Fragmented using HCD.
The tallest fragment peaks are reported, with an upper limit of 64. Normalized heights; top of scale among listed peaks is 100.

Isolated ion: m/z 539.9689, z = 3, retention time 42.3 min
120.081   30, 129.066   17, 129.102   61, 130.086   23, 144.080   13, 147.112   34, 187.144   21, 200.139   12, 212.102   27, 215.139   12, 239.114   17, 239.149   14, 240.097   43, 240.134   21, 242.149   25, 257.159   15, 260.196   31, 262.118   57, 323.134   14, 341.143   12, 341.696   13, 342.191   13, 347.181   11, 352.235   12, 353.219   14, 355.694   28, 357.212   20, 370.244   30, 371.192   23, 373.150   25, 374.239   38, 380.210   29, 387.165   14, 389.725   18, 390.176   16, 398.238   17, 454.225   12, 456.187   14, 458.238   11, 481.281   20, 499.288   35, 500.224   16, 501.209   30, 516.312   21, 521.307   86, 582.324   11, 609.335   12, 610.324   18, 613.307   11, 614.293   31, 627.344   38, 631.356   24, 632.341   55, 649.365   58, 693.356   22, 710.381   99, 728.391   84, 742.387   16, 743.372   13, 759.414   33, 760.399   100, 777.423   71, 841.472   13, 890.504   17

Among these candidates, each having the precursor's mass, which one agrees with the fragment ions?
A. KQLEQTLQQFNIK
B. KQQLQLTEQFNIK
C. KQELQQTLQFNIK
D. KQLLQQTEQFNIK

A fits best. b and y ions matched in the spectrum: 13 for A, 6 for B, 8 for C and 7 for D.

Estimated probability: 0.99
Marked peaks: 120.081 b2-H2O(2+), 129.102 y1-H2O, 130.086 y1-NH3, 147.112 y1, 187.144 TL-CO internal, 215.139 TL internal, 239.149 b2-H2O, 240.134 b2-NH3, 242.149 QL internal, 257.159 b2, 260.196 y2, 262.118 FN internal, 352.235 b3-H2O, 353.219 b3-NH3, 355.694 b6-H2O(2+), 357.212 y3-NH3, 370.244 b3, 371.192 QLE internal, 374.239 y3, 390.176 QFN internal, 481.281 b4-H2O, 499.288 b4, 521.307 y4, 609.335 b5-H2O, 610.324 b5-NH3, 627.344 b5, 632.341 y5-NH3, 649.365 y5, 710.381 b6-H2O, 728.391 b6, 760.399 y6-NH3, 777.423 y6, 841.472 b7, 890.504 y7